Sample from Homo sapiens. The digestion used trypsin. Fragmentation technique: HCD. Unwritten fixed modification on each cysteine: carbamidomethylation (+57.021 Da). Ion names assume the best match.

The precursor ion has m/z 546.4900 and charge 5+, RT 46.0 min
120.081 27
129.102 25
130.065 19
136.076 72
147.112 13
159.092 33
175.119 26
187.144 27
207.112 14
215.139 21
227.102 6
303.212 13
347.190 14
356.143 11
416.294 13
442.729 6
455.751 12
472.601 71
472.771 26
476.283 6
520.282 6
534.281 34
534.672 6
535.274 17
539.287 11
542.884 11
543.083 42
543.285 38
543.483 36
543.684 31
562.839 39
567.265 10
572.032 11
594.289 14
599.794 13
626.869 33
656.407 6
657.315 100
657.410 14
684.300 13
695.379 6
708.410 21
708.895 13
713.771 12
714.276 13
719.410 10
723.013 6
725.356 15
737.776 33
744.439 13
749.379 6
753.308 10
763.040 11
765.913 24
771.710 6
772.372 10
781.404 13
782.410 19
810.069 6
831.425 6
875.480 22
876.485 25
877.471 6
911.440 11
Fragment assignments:
mz,ion
120.081,b(2)-NH3 2+
136.076,imm(Y)
159.092,imm(W)
175.119,y(1)
227.102,int(PE)
303.212,y(2)
416.294,y(3)
472.601,y(11) 3+
534.281,b(8) 2+
542.884,prec-H2O 5+
543.083,prec-NH3 5+
543.285,prec-NH3 5+ isotope
543.483,prec-NH3 5+ 2nd isotope
543.684,prec-NH3 5+ 3rd isotope
562.839,y(9) 2+
626.869,y(10) 2+
657.315,b(10) 2+
765.913,y(12) 2+
771.710,b(18) 3+
831.425,y(13) 2+
Assignment: RVGRPEWWMDYQKRYGGFLKR 0.90
Mods: none; Precursor error: +6.1 ppm; Intensity explained: 53%; Backbone bonds with an ion: 8 of 20; Taxon: Homo sapiens